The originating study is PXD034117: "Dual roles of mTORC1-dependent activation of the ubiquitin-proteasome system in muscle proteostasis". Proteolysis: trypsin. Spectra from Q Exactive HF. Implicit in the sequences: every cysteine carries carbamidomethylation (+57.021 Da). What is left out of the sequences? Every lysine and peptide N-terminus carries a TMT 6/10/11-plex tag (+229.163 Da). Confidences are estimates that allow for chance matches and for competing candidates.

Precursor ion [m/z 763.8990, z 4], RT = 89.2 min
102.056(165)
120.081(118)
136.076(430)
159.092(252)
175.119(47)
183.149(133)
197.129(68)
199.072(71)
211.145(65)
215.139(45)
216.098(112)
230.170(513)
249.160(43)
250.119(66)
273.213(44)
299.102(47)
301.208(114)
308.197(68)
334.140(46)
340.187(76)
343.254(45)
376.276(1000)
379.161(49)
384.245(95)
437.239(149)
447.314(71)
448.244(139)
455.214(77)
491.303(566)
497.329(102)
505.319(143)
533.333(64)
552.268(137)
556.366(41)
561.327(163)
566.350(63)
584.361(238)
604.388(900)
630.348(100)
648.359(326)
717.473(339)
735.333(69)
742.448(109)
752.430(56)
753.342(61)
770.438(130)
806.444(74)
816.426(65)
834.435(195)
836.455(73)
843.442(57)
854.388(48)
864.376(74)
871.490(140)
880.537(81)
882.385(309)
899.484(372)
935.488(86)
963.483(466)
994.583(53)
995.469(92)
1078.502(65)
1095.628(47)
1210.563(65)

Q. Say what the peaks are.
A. 376.276 is y1+ | 491.303 is y2+ | 604.388 is y3+ | 717.473 is y4+ | 880.537 is y5+ | 994.583 is y6+ | 1095.628 is y7+ | 301.208 is b1+ | 448.244 is b2+ | 561.327 is b3+ | 648.359 is b4+ | 834.435 is b5+ | 963.483 is b6+ | 384.245 is b2-CH4SO+ | 497.329 is b3-CH4SO+ | 584.361 is b4-CH4SO+ | 630.348 is b4-H2O+ | 770.438 is b5-CH4SO+ | 816.426 is b5-H2O+ | 899.484 is b6-CH4SO+ | 273.213 is a1+ | 533.333 is a3+ | 806.444 is a5+ | 935.488 is a6+ | 183.149 is internal PL-CO | 197.129 is internal IT-H2O | 211.145 is internal PL | 215.139 is internal IT | 216.098 is internal TN | 308.197 is internal PPL | 340.187 is internal PLE | 379.161 is internal TNY | 437.239 is internal EPPL | 455.214 is internal PLED | 552.268 is internal PPLED | 102.056 is E immonium | 136.076 is Y immonium | 159.092 is W immonium | 230.170 is intact tag

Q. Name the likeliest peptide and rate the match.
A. AM(ox)LSWEPPLEDGGSEITNYIIDK
Estimated confidence: very strong

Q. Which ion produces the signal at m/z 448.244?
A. m/z 448.244 represents b2+, namely the first 2 residues (AM), charge 1+.